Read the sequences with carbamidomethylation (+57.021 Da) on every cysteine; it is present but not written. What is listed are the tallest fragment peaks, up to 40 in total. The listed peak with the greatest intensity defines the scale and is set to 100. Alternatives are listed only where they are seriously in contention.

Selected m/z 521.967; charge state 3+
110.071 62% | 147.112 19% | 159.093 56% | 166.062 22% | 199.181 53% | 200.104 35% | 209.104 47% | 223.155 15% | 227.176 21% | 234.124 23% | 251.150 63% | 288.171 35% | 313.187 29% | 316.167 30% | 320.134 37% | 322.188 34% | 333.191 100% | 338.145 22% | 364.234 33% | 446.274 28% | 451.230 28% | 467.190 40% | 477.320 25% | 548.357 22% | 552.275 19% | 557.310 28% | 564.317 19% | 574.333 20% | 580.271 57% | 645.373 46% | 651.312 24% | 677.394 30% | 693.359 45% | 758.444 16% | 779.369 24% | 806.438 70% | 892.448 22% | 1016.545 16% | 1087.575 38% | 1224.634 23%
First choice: LIIHAEELAQIWK
Confidence: 99%
Formula: C74H118N18O19
Calculated monoisotopic mass: 1562.8821 Da
Intensity explained: 79%
Backbone bonds with an ion: 11 of 12
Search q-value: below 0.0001
Protein: Ropporin-1A (ROPN1, G1T8F4)
Location: 83-95
Taxon: Oryctolagus cuniculus
Peak labels: 147.11: y1+ | 333.19: y2+ | 446.27: y3+ | 574.33: y4+ | 645.37: y5+ | 758.44: y6+ | 1016.55: y8+ | 1087.58: y9+ | 1224.63: y10+ | 227.18: b2+ | 477.32: b4+ | 548.36: b5+ | 677.39: b6+ | 806.44: b7+ | 316.17: y2-NH3+ | 557.31: y4-NH3+ | 199.18: a2+ | 200.10: internal AQ | 209.10: internal HA | 223.16: internal IH-CO | 251.15: internal IH | 313.19: internal LAQ | 320.13: internal HAE-H2O | 322.19: internal IHA | 338.15: internal HAE | 364.23: internal IIH | 451.23: internal IHAE | 467.19: internal HAEE | 110.07: imm. H | 159.09: imm. W

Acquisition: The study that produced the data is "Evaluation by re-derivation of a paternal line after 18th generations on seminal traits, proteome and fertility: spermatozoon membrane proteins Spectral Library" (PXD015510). Material from Oryctolagus cuniculus cuniculus was analysed. Sample conditions: strain: paternal line R; material: spermatozoa. Proteins were digested with trypsin. Instrument | TripleTOF 5600.